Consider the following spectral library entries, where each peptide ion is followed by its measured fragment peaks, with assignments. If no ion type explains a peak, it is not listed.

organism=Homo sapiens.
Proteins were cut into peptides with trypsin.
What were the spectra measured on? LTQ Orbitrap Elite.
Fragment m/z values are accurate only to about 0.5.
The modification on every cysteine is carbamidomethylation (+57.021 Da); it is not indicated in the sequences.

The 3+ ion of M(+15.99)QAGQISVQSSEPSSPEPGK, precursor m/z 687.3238
301.08	33	y3
400.01	42	y8++
523.65	23	b10++
527.17	38	y5
532.12	14	b5
567.28	15	b11++
597.25	22	y6-NH3
631.93	12	b12++
645.08	61	b6
646.18	10	b6 M+1
767.37	10	b15++
798.37	100	y8
799.55	18	y8 M+1
831.41	9	b8
880.75	31	b17++
927.45	11	y9
941.41	18	b9-H2O
957.45	13	b19++ or y19++
1262.58	22	b12
1263.51	11	b12 M+1
Estimated confidence: confident

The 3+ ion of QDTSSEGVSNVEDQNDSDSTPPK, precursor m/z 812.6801
341.20	96	y3
345.24	17	b3
442.23	11	y4
552.89	20	b11++
602.20	24	y11++
648.24	17	b6
716.26	12	y13++
731.33	32	y7
786.32	100	b8-H2O
846.47	21	y8
873.28	12	b9-H2O
891.33	12	b9
895.14	27	y17++
945.31	40	b18-H2O++
960.46	43	y9
961.36	16	y9 M+1
987.45	16	b10-H2O
997.81	22	b19++
1003.17	43	y19++
1005.42	13	b10
1039.51	43	b20-H2O++
1048.37	13	b20++
1088.54	17	y10
1104.34	11	b11
1203.42	36	y11
1204.49	12	y11 M+1
1348.50	13	b13
Estimated confidence: confident

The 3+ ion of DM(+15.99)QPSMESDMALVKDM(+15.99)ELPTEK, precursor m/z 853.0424
391.20	5	b3
553.99	4	y9++
603.37	3	y10++
765.90	4	y20+++
814.88	4	y21+++
835.53	8	b7
836.43	2	b7 M+1
926.71	12	y16++
1075.24	2	y19-H2O++
1084.27	100	y19++
1148.21	5	y20++
Estimated confidence: fairly confident